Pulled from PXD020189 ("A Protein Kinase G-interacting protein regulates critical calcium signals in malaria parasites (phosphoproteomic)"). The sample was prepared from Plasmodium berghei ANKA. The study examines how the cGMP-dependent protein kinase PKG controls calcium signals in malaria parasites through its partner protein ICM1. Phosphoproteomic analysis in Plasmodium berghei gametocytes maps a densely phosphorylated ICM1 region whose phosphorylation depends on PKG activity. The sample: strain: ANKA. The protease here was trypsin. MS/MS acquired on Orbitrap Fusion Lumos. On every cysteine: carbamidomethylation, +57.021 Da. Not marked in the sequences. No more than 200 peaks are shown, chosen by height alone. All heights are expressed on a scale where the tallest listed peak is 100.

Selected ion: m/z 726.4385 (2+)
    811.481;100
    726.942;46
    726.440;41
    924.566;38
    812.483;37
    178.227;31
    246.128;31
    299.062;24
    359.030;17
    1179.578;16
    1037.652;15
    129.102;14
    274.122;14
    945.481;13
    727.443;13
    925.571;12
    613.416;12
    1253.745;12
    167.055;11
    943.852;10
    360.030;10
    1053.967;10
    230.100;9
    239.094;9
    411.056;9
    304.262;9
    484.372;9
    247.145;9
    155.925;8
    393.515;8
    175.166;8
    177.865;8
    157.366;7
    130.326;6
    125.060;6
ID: KANTLIPLQNALR, 0.90
Modified residues: none; Monoisotopic mass: 1450.8620 Da; Precursor mass error: +0.3 ppm; Matched intensity: 48%; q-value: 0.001; Species: Plasmodium berghei
Annotation:
726.440  prec^2
726.942  prec^2 13C
727.443  prec^2 13C2
811.481  y7
812.483  y7 13C
924.566  y8
925.571  y8 13C
1037.652  y9